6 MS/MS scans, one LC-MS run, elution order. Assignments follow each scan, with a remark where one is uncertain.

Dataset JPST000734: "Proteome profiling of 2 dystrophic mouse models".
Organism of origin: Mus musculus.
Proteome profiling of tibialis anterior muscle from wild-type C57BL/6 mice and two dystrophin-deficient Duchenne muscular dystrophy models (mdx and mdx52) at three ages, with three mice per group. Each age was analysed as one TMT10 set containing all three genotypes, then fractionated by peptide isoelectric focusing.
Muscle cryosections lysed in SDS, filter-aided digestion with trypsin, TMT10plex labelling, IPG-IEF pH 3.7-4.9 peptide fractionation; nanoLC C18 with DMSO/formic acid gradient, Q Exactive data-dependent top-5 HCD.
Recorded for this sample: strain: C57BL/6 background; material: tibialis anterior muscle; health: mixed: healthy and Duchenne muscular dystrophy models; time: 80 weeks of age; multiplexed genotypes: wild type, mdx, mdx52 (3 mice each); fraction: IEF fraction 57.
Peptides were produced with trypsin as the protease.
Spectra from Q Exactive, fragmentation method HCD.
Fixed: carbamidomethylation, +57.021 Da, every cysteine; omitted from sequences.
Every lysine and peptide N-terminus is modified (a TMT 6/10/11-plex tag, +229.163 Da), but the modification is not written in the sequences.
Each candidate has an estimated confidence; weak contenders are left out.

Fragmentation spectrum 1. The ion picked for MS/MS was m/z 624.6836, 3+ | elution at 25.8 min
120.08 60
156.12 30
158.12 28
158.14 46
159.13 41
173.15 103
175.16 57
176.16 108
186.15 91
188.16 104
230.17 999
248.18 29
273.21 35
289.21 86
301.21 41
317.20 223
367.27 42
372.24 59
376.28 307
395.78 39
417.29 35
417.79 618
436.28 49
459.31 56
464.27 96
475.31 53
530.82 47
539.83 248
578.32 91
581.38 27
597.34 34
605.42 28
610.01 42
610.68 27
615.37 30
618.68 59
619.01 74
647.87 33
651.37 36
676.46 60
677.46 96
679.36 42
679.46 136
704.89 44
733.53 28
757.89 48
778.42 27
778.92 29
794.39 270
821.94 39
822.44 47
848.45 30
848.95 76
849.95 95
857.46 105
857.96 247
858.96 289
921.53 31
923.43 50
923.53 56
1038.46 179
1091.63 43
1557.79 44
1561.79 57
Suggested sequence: SFNTDEDTKK
Confidence: near certain, 99%
Alternatives: none in contention
Precursor mass error: +2.4 ppm | Share of listed intensity explained: 61% | Cleavages seen: 9 of 9 | Protein's organism: Mus musculus | Specificity: one end was not made by the enzyme
What each peak is:
120.08 60 immonium F
156.12 30 ?
158.12 28 ?
158.14 46 ?
159.13 41 ?
173.15 103 ?
175.16 57 ?
176.16 108 ?
186.15 91 ?
188.16 104 ?
230.17 999 whole tag
248.18 29 ?
273.21 35 ?
289.21 86 a1
301.21 41 ?
317.20 223 b1
367.27 42 y2++
372.24 59 ?
376.28 307 y1
395.78 39 ?
417.29 35 ?
417.79 618 y3++
436.28 49 a2
459.31 56 TK internal
464.27 96 b2
475.31 53 y4++
530.82 47 y5-H2O++
539.83 248 y5++
578.32 91 b3
581.38 27 ?
597.34 34 y6++
605.42 28 ?
610.01 42 ?
610.68 27 ?
615.37 30 ?
618.68 59 p-H2O+++
619.01 74 p-NH3+++
647.87 33 y7++
651.37 36 a4
676.46 60 ?
677.46 96 ?
679.36 42 b4
679.46 136 ?
704.89 44 y8++
733.53 28 y2
757.89 48 ?
778.42 27 y9++
778.92 29 y9++ iso1
794.39 270 b5
821.94 39 ?
822.44 47 ?
848.45 30 ?
848.95 76 ?
849.95 95 ?
857.46 105 ?
857.96 247 ?
858.96 289 ?
921.53 31 ?
923.43 50 b6
923.53 56 ?
1038.46 179 b7
1091.63 43 ?
1557.79 44 ?
1561.79 57 ?

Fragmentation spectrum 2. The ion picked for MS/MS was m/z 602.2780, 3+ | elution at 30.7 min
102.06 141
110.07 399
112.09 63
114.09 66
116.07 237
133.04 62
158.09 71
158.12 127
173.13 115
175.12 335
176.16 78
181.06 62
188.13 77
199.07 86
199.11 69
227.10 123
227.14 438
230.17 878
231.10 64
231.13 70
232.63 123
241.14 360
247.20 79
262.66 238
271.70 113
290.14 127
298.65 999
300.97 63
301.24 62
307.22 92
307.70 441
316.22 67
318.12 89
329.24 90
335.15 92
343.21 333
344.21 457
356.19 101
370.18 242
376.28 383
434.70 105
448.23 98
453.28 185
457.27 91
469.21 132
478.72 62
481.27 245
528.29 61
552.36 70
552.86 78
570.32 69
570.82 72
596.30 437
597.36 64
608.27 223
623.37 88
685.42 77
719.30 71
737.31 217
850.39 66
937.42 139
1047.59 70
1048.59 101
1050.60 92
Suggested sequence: NHDE[Methyl]ESLECLCR
Confidence: very likely, 85%
Alternatives: NHDEE[Methyl]SLECLCR [long shot, 5%]
Too few site-determining ions to place the modification firmly.
Precursor mass error: +2.2 ppm | Share of listed intensity explained: 58% | Cleavages seen: 11 of 11
What each peak is, taking the likeliest candidate:
102.06 141 immonium E
110.07 399 immonium H
112.09 63 immonium R-NH3
114.09 66 ?
116.07 237 ?
133.04 62 immonium C(cam)
158.09 71 y1-NH3
158.12 127 ?
173.13 115 ?
175.12 335 y1
176.16 78 ?
181.06 62 ?
188.13 77 ?
199.07 86 ?
199.11 69 ?
227.10 123 ?
227.14 438 ?
230.17 878 whole tag
231.10 64 ?
231.13 70 ?
232.63 123 b2-NH3++
241.14 360 b2++
247.20 79 ?
262.66 238 ?
271.70 113 ?
290.14 127 b3-NH3++
298.65 999 b3++
300.97 63 ?
301.24 62 ?
307.22 92 ?
307.70 441 ?
316.22 67 a1
318.12 89 y2-NH3
329.24 90 ?
335.15 92 y2
343.21 333 ?
344.21 457 b1
356.19 101 ?
370.18 242 b4++
376.28 383 ?
434.70 105 b5++
448.23 98 y3
453.28 185 a2
457.27 91 ?
469.21 132 y7++
478.72 62 ?
481.27 245 b2
528.29 61 ?
552.36 70 ?
552.86 78 ?
570.32 69 ?
570.82 72 ?
596.30 437 b3
597.36 64 ?
608.27 223 y4
623.37 88 ?
685.42 77 ?
719.30 71 y5-H2O
737.31 217 y5
850.39 66 y6
937.42 139 y7
1047.59 70 ?
1048.59 101 ?
1050.60 92 ?

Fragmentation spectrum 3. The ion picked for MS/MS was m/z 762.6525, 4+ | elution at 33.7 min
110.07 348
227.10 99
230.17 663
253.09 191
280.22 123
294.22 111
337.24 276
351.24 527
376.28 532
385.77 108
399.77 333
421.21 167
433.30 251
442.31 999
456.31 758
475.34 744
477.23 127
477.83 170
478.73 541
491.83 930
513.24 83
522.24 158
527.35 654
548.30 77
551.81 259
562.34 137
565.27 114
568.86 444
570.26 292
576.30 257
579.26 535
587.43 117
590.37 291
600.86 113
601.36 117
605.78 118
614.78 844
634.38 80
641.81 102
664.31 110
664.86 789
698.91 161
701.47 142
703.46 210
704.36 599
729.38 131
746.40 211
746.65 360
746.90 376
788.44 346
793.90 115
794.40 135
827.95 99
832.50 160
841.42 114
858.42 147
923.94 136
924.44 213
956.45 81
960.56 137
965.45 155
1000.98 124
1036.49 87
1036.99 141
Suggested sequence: KNPLAAM[Oxidation]MEEEPESARPEEGK with an M+1 precursor
Confidence: very likely, 95%
Alternatives: none in contention
Share of listed intensity explained: 48% | Cleavages seen: 16 of 20 | Protein's organism: Mus musculus
What each peak is:
110.07 348 ?
227.10 99 ?
230.17 663 whole tag
253.09 191 ?
280.22 123 ?
294.22 111 b1++
337.24 276 ?
351.24 527 b2++
376.28 532 y1
385.77 108 ?
399.77 333 b3++
421.21 167 ?
433.30 251 y2
442.31 999 ?
456.31 758 b4++
475.34 744 ?
477.23 127 ?
477.83 170 ?
478.73 541 ?
491.83 930 b5++
513.24 83 ?
522.24 158 ?
527.35 654 b6++
548.30 77 ?
551.81 259 y8++
562.34 137 y3
565.27 114 ?
568.86 444 ?
570.26 292 ?
576.30 257 ?
579.26 535 ?
587.43 117 b1
590.37 291 ?
600.86 113 b7++
601.36 117 b7++ iso1
605.78 118 ?
614.78 844 ?
634.38 80 ?
641.81 102 ?
664.31 110 ?
664.86 789 y10++
698.91 161 ?
701.47 142 b2
703.46 210 ?
704.36 599 ?
729.38 131 y11++
746.40 211 p-CH4SO++++
746.65 360 p-CH4SO++++ iso1
746.90 376 p-CH4SO++++ iso2
788.44 346 y5
793.90 115 y12++
794.40 135 y12++ iso1
827.95 99 ?
832.50 160 ?
841.42 114 ?
858.42 147 y13++
923.94 136 y14++
924.44 213 y14++ iso1
956.45 81 ?
960.56 137 ?
965.45 155 ?
1000.98 124 ?
1036.49 87 ?
1036.99 141 ?

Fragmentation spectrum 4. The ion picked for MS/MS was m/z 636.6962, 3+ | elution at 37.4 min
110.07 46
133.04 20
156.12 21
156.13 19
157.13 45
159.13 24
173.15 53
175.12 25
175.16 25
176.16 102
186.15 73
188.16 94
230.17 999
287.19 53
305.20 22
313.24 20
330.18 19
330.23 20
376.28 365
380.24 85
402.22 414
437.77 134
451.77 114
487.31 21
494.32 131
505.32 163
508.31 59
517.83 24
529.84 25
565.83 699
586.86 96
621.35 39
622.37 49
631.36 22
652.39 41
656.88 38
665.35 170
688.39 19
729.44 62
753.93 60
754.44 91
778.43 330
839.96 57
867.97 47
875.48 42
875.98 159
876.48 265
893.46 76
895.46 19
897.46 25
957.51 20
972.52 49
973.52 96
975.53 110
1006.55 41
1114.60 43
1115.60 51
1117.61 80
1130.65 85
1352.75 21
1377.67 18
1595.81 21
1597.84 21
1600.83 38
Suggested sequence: GDKE[Methyl]LDLCEK
Confidence: very likely, 90%
Alternatives: none in contention
Precursor mass error: +1.3 ppm | Share of listed intensity explained: 63% | Cleavages seen: 9 of 9 | Protein's organism: Mus musculus
What each peak is:
110.07 46 ?
133.04 20 immonium C(cam)
156.12 21 ?
156.13 19 ?
157.13 45 ?
159.13 24 ?
173.15 53 ?
175.12 25 ?
175.16 25 ?
176.16 102 ?
186.15 73 ?
188.16 94 ?
230.17 999 whole tag
287.19 53 b1
305.20 22 ?
313.24 20 ?
330.18 19 ?
330.23 20 ?
376.28 365 y1
380.24 85 b3++
402.22 414 b2
437.77 134 ?
451.77 114 b4++
487.31 21 y2-H2O
494.32 131 ?
505.32 163 y2
508.31 59 b5++
517.83 24 ?
529.84 25 ?
565.83 699 b6++
586.86 96 ?
621.35 39 ?
622.37 49 b7++
631.36 22 ?
652.39 41 ?
656.88 38 ?
665.35 170 y3
688.39 19 ?
729.44 62 DKE[Methyl]L internal
753.93 60 y8++
754.44 91 y8++ iso1
778.43 330 y4
839.96 57 ?
867.97 47 ?
875.48 42 ?
875.98 159 ?
876.48 265 ?
893.46 76 y5
895.46 19 ?
897.46 25 ?
957.51 20 ?
972.52 49 ?
973.52 96 ?
975.53 110 ?
1006.55 41 y6
1114.60 43 ?
1115.60 51 ?
1117.61 80 ?
1130.65 85 b6
1352.75 21 ?
1377.67 18 ?
1595.81 21 ?
1597.84 21 ?
1600.83 38 ?

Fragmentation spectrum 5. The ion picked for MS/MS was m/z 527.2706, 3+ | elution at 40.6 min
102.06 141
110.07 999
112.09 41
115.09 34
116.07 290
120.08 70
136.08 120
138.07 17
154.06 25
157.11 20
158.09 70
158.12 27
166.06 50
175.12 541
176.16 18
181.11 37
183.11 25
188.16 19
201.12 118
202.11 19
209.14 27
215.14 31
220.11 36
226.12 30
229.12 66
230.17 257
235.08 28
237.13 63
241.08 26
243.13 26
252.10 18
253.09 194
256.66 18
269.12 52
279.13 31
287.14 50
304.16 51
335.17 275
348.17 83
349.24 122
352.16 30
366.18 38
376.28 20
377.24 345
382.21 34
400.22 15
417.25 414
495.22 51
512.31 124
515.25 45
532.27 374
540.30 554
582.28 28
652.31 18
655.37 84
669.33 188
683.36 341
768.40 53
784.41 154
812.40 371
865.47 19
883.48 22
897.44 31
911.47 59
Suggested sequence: unassigned

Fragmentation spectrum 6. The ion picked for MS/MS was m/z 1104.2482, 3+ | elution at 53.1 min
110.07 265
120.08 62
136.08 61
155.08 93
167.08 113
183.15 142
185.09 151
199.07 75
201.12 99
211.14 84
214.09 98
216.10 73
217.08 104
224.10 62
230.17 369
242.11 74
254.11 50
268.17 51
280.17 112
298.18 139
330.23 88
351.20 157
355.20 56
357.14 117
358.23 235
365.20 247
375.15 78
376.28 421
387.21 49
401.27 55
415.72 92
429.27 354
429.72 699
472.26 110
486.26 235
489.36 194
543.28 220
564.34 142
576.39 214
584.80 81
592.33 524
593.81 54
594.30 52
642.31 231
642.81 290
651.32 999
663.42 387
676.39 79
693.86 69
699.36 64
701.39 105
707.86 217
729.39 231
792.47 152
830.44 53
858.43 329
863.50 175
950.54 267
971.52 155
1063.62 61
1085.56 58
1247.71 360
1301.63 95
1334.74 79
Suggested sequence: QAYHEINTDLFM[Oxidation]GPLSPSLSAESSLK with an M+1 precursor
Confidence: very likely, 90%
Alternatives: QAYHEINTDLFMGP[Oxidation]LSPSLSAESSLK with an M+1 precursor [long shot, 10%]
Too few site-determining ions to place the modification firmly.
Share of listed intensity explained: 90% | Cleavages seen: 20 of 25 | Protein's organism: Mus musculus
What each peak is, taking the likeliest candidate:
110.07 265 immonium H
120.08 62 immonium F
136.08 61 immonium Y
155.08 93 GP internal
167.08 113 SP-H2O internal
183.15 142 PL-CO internal
185.09 151 SP internal
199.07 75 TD-H2O internal
201.12 99 LS internal
211.14 84 PL internal
214.09 98 ?
216.10 73 NT internal
217.08 104 TD internal
224.10 62 ?
230.17 369 whole tag
242.11 74 ?
254.11 50 ?
268.17 51 GPL internal
280.17 112 PLS-H2O internal
298.18 139 PLS internal
330.23 88 a1
351.20 157 ?
355.20 56 GPLS internal
357.14 117 ?
358.23 235 b1
365.20 247 b4++
375.15 78 SAES internal
376.28 421 y1
387.21 49 ?
401.27 55 a2
415.72 92 ?
429.27 354 b2
429.72 699 b5++
472.26 110 ?
486.26 235 b6++
489.36 194 y2
543.28 220 b7++
564.34 142 a3
576.39 214 y3
584.80 81 b8-H2O++
592.33 524 b3
593.81 54 b8++
594.30 52 ?
642.31 231 b9-H2O++
642.81 290 b9-NH3++
651.32 999 b9++
663.42 387 y4
676.39 79 ?
693.86 69 ?
699.36 64 ?
701.39 105 a4
707.86 217 b10++
729.39 231 b4
792.47 152 y5
830.44 53 a5
858.43 329 b5
863.50 175 y6
950.54 267 y7
971.52 155 b6
1063.62 61 y8
1085.56 58 b7
1247.71 360 y10
1301.63 95 b9
1334.74 79 y11